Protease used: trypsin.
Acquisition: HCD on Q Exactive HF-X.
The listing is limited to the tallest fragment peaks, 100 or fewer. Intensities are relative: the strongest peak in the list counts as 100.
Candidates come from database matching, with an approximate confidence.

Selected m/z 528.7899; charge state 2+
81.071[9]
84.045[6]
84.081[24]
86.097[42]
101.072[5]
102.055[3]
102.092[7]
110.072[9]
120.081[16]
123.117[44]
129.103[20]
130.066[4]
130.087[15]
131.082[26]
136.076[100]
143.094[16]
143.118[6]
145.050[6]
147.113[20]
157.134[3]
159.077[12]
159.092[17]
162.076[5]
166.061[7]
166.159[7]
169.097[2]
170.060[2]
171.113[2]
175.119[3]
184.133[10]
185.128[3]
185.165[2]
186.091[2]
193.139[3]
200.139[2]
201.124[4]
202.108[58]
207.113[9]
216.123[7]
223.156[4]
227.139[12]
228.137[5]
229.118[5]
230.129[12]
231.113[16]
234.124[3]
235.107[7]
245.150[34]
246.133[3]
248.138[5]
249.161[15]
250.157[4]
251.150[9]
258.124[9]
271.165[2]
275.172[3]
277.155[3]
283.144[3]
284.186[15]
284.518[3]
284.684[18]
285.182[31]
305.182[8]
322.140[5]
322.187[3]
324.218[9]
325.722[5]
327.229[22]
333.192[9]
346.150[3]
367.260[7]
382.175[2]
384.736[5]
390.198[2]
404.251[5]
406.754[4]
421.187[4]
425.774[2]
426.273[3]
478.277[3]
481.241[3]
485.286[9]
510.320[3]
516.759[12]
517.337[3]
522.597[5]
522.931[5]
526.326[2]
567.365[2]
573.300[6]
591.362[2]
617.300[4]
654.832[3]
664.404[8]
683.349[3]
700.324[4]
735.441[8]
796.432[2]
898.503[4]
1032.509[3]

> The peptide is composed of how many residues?
Number of residues: 10.

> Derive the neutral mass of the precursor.
1055.565 Da, which is the difference m/z − 1.00728 multiplied by 2.

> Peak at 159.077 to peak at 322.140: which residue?
The peaks are 163.063 apart, matching tyrosine (Y) with residue mass 163.063.

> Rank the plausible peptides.
  SAYAFLVGTK - confident, 99%

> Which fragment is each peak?
- Imm-K-NH3, 84.081
- Imm-L/I, 86.097
- Imm-F, 120.081
- y1-H2O, 129.103
- y1-NH3, 130.087
- a2, 131.082
- Imm-Y, 136.076
- y1, 147.113
- b2, 159.077
- y3, 305.182
- b3, 322.140
- internal YAF, 382.175
- y4, 404.251
- y5, 517.337
- y6, 664.404
- y7, 735.441
- y8, 898.503

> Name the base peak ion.
m/z: 136.076 | Ion: Imm-Y | Description: the immonium ion of tyrosine

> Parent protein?
SPG1, Ras superfamily GTPase (SPG1, D7G5G8), residues 119 to 128.